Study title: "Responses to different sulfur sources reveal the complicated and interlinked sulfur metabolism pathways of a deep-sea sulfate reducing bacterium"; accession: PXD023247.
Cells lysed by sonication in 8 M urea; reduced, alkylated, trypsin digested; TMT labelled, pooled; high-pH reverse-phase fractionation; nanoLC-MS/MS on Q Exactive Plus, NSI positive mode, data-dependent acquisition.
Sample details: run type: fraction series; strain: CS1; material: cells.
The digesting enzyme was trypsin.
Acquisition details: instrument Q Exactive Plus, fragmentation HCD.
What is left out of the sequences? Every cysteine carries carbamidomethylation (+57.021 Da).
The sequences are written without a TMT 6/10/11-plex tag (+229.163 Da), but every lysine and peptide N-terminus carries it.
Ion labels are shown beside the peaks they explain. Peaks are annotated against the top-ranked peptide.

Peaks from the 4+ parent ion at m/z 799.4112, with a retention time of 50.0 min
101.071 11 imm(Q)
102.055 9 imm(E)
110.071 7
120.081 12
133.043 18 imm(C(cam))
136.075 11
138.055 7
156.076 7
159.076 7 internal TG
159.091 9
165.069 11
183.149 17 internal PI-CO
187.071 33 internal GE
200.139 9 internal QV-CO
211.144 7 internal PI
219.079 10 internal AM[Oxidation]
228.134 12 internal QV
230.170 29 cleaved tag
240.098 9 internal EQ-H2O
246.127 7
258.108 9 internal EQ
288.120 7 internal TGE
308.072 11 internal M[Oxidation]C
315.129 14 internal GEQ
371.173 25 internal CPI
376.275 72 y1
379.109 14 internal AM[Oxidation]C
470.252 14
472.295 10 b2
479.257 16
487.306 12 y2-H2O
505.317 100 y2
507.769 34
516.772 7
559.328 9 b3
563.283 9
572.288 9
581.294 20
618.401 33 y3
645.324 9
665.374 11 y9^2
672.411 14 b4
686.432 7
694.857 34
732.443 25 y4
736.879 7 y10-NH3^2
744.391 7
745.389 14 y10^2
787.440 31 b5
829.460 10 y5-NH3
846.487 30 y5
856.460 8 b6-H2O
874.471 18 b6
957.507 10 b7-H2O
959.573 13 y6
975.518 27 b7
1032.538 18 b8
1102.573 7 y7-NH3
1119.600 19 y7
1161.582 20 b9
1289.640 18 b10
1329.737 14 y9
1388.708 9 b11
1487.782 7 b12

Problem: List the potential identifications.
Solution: LESLDSTGEQVVAM[Oxidation]CPICLNNLEK
Est. probability: 0.99

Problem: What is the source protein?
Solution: (Fe-S)-binding protein (E8L03_01895, A0ABX6NAZ3), residues 269 to 292; it is shared, with other genes numbering 1.

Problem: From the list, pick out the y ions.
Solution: y1, y2, y3, y4, y5, y6, y7, y9 and y10.

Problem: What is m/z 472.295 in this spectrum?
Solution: Peak m/z 472.295 -> b2: the first 2 residues (LE), charge 1+.